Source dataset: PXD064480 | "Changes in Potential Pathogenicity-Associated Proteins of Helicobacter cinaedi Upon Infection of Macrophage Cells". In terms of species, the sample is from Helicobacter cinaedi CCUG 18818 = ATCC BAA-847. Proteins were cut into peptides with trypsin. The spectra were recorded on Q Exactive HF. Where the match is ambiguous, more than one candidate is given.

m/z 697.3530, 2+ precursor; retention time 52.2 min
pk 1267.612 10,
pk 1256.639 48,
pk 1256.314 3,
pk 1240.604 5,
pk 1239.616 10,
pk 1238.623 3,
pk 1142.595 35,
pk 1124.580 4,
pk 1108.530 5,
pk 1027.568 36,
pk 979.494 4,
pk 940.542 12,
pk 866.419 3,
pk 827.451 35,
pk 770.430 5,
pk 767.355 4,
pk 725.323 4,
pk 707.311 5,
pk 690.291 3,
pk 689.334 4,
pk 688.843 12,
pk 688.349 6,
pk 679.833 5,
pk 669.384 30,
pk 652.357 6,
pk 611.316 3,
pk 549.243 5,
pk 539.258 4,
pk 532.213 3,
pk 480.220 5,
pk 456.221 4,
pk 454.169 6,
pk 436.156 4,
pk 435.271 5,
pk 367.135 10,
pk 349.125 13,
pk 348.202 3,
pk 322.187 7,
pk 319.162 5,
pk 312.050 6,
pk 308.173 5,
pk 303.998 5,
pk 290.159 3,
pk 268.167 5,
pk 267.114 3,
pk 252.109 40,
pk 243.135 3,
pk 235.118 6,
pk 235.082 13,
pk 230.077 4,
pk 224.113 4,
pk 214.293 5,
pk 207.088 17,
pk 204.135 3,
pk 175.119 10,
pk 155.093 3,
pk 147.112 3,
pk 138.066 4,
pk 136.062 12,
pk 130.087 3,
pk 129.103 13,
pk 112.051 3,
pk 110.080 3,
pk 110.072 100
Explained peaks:
ion	m/z
H immonium	110.072
y1	175.119
a2	224.113
int. ND	230.077
b2-NH3	235.082
int. PH	235.118
b2	252.109
y2	322.187
int. PHI	348.202
b3-H2O	349.125
b3	367.135
y3	435.271
b4-H2O	436.156
b4	454.169
b9++	480.220
b5-H2O	549.243
y5-NH3	652.357
y5	669.384
precursor-H2O++	688.349
precursor-NH3++	688.843
b7-H2O	707.311
b7	725.323
y6	770.430
y7	827.451
y8	940.542
y9	1027.568
y10-H2O	1124.580
y10	1142.595
y11-H2O	1238.623
y11-NH3	1239.616
y11	1256.639
Candidate sequences:
1. HNDSLGTPHIFR - almost certain, 99%
Formula: C61H92N20O18
Theoretical neutral mass: 1392.6898 Da
Intensity explained: 75%
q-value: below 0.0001
Order taken from the database: P8-H9